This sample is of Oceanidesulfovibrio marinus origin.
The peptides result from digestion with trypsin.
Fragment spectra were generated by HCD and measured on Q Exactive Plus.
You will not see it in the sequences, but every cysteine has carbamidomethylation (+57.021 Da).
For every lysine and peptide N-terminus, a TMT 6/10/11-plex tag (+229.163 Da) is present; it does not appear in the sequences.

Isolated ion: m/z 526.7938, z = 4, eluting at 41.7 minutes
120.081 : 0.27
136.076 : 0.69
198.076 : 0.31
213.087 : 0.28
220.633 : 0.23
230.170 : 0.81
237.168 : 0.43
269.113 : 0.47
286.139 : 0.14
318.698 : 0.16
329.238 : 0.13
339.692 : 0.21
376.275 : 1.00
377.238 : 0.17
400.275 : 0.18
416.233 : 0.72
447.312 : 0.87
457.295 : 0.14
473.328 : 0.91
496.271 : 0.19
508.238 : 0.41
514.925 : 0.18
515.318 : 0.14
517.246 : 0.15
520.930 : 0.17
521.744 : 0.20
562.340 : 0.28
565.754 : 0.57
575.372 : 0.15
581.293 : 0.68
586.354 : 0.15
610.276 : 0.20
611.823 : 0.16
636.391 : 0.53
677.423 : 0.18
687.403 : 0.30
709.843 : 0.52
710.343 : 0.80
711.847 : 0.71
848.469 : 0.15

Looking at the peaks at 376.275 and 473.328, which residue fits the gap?
The difference is 97.053, which corresponds to proline (P), residue mass 97.053.

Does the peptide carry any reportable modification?
No.

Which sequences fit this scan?
VAWTPTGTNVPDYPK (very strong, 99%)

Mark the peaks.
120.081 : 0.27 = n/a
136.076 : 0.69 = Y immonium
198.076 : 0.31 = n/a
213.087 : 0.28 = n/a
220.633 : 0.23 = n/a
230.170 : 0.81 = tag ion
237.168 : 0.43 = y2++
269.113 : 0.47 = n/a
286.139 : 0.14 = n/a
318.698 : 0.16 = y3++
329.238 : 0.13 = b1+
339.692 : 0.21 = n/a
376.275 : 1.00 = y1+
377.238 : 0.17 = n/a
400.275 : 0.18 = b2+
416.233 : 0.72 = n/a
447.312 : 0.87 = n/a
457.295 : 0.14 = n/a
473.328 : 0.91 = y2+
496.271 : 0.19 = n/a
508.238 : 0.41 = n/a
514.925 : 0.18 = n/a
515.318 : 0.14 = n/a
517.246 : 0.15 = n/a
520.930 : 0.17 = n/a
521.744 : 0.20 = n/a
562.340 : 0.28 = n/a
565.754 : 0.57 = n/a
575.372 : 0.15 = n/a
581.293 : 0.68 = n/a
586.354 : 0.15 = b3+
610.276 : 0.20 = n/a
611.823 : 0.16 = n/a
636.391 : 0.53 = y3+
677.423 : 0.18 = n/a
687.403 : 0.30 = b4+
709.843 : 0.52 = n/a
710.343 : 0.80 = n/a
711.847 : 0.71 = n/a
848.469 : 0.15 = y5+

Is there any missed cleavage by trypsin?
No missed cleavages.

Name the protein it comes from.
Carbohydrate ABC transporter substrate-binding protein (DQK91_16830, A0A6P1ZCR0), residues 471 to 485 (other genes whose proteins hold it: 1).